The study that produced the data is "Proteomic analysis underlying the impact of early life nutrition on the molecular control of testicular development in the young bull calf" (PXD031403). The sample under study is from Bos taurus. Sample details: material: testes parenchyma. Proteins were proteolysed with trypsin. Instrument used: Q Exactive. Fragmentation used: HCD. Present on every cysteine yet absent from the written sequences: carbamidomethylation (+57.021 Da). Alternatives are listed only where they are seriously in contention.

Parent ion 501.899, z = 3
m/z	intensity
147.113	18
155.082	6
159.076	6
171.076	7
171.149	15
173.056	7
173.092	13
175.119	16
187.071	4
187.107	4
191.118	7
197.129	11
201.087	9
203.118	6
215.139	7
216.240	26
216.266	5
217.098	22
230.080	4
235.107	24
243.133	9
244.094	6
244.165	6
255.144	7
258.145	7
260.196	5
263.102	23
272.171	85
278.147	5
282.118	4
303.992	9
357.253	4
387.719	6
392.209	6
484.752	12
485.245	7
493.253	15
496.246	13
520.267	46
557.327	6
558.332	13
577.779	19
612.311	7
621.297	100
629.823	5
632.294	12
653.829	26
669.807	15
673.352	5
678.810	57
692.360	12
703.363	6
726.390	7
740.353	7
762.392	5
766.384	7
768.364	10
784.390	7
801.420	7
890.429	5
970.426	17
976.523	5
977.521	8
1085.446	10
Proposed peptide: FDSDAANPREEPR - near certain
Modifications: none
Matched intensity: 49%
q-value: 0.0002
Neutral mass: 1502.675 Da
Peak annotations:
159.076 int(DA-28)
175.119 y1
187.071 int(DA)
235.107 a2
255.144 y2-17
263.102 b2
272.171 y2
392.209 y6(2+)
484.752 y8(2+)
520.267 y9(2+)
577.779 y10(2+)
621.297 y11(2+)
669.807 y12-18(2+)
678.810 y12(2+)
766.384 y6-17